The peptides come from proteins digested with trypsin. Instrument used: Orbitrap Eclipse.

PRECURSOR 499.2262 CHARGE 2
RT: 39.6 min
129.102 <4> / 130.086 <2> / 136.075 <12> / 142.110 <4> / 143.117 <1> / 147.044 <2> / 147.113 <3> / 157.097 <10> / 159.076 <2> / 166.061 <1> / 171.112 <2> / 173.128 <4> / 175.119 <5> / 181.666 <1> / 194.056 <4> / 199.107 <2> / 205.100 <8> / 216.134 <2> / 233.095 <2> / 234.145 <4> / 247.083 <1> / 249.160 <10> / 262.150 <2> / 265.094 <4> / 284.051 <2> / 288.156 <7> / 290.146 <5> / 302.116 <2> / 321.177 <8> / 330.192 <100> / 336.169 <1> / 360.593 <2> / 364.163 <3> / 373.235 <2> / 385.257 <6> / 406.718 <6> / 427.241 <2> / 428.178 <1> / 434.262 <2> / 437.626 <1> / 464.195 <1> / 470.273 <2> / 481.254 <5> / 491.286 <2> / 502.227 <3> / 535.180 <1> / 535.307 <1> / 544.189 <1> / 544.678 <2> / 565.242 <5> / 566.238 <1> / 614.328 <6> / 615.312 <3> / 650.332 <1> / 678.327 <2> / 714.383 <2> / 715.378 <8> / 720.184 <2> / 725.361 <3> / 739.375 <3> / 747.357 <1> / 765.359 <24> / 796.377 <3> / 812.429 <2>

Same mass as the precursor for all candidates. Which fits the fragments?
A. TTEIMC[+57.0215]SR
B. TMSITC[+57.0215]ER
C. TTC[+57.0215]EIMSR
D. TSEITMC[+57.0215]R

B = TMSITC[+57.0215]ER. The b and y ion matches total 2 for A, 6 for B, 2 for C and 1 for D.

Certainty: 0.99
Peaks accounted for:
175.12  y1
464.20  y3
565.24  y4
678.33  y5
765.36  y6
233.10  b2
747.36  y6-H2O
302.12  b3-H2O
205.10  a2
Apparently also in the isolation window: DAPTGGDPLR [z=2] - y3 385.26, y6 614.33, y7 715.38, y8 812.43